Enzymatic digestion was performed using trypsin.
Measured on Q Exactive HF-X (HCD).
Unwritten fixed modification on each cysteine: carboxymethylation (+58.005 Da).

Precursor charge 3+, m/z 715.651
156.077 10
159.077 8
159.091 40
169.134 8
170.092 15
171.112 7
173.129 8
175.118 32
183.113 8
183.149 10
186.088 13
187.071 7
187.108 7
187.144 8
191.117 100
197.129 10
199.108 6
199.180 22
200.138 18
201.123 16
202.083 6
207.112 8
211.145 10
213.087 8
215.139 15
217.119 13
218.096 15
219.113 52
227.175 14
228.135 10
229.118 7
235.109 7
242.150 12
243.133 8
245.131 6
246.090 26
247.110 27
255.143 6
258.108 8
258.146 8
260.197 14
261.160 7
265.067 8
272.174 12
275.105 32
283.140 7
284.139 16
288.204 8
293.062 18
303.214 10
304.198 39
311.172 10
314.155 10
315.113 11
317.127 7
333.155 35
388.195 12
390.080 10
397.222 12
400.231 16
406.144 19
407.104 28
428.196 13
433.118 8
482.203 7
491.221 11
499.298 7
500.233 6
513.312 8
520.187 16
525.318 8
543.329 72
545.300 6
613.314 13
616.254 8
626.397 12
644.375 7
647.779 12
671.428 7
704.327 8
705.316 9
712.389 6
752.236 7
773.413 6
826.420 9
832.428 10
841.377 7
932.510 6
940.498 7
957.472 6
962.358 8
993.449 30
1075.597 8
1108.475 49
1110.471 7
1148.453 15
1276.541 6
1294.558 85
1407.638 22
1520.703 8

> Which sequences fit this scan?
- FANMCLIWDCCKPWLK, 0.99

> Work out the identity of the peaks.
{"159.09": "imm(W)", "191.12": "a2", "219.11": "b2", "260.20": "y2", "317.13": "int. ANM", "333.16": "b3", "397.22": "int. PWL", "406.14": "int. MCL", "407.10": "int. NMC", "520.19": "int. NMCL", "525.32": "y4-H2O", "543.33": "y4", "647.78": "y9++", "671.43": "y5", "704.33": "y10++", "832.43": "y6", "841.38": "y12++", "993.45": "y7", "1108.48": "y8", "1276.54": "y9-H2O", "1294.56": "y9", "1407.64": "y10", "1520.70": "y11"}

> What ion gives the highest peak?
That's a2 at m/z 191.117, in other words the first 2 residues (FA), charge 1+, minus CO.

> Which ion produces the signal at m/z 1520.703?
m/z 1520.703 is labelled y11, which refers to the last 11 residues (LIWDCCKPWLK), charge 1+.